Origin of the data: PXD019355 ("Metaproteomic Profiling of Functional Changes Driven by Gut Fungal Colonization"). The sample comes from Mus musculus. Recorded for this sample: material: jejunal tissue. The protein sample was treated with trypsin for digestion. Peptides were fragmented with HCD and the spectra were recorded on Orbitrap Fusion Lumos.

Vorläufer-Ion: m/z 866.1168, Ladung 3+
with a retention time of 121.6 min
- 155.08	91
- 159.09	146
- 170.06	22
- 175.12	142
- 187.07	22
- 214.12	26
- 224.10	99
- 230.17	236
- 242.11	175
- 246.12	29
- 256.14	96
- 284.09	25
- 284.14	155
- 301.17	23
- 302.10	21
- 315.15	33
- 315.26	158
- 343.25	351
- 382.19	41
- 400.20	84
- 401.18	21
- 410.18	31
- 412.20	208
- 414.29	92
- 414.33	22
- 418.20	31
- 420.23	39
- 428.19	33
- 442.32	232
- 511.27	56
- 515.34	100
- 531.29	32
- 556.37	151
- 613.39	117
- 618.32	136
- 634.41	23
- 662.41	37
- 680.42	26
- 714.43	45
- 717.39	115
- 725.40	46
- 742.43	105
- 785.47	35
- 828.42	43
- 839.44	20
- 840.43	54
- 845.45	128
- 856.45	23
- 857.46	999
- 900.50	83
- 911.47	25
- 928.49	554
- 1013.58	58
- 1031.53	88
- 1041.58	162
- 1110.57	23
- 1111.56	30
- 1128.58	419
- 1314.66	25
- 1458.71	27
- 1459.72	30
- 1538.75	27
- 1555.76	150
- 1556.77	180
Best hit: (+229.16)-IVNGEDAIPGSWPWQVSLQDR
Confidence: very strong, 99%
Other candidates: none found
Formula: C114[13C]4H179N30[15N]O35
Mass error: +0.0 ppm
Share of listed intensity explained: 92%
Organism: Mus musculus
Ions assigned: {"155.08": "int PG", "159.09": "immonium W", "175.12": "y1", "187.07": "int GE", "214.12": "int VN", "224.10": "int PGS-H2O", "230.17": "cleaved tag", "242.11": "int PGS", "256.14": "int WP-CO", "284.09": "int GED-H2O", "284.14": "int WP", "302.10": "int GED", "315.15": "int WQ", "315.26": "a1", "343.25": "b1", "400.20": "y3-H2O", "401.18": "y3-NH3", "412.20": "int PWQ", "414.33": "a2", "418.20": "y3", "428.19": "int PGSW", "442.32": "b2", "511.27": "int PWQV", "531.29": "y4", "556.37": "b3", "613.39": "b4", "618.32": "y5", "714.43": "a5", "717.39": "y6", "725.40": "b5-NH3", "742.43": "b5", "828.42": "y7-NH3", "839.44": "b6-H2O", "840.43": "b6-NH3", "845.45": "y7", "857.46": "b6", "900.50": "a7", "911.47": "b7-NH3", "928.49": "b7", "1013.58": "a8", "1031.53": "y8", "1041.58": "b8", "1110.57": "y9-H2O", "1111.56": "y9-NH3", "1128.58": "y9", "1314.66": "y10", "1458.71": "y12", "1459.72": "y12 M+1", "1538.75": "y13-NH3", "1555.76": "y13", "1556.77": "y13 M+1"}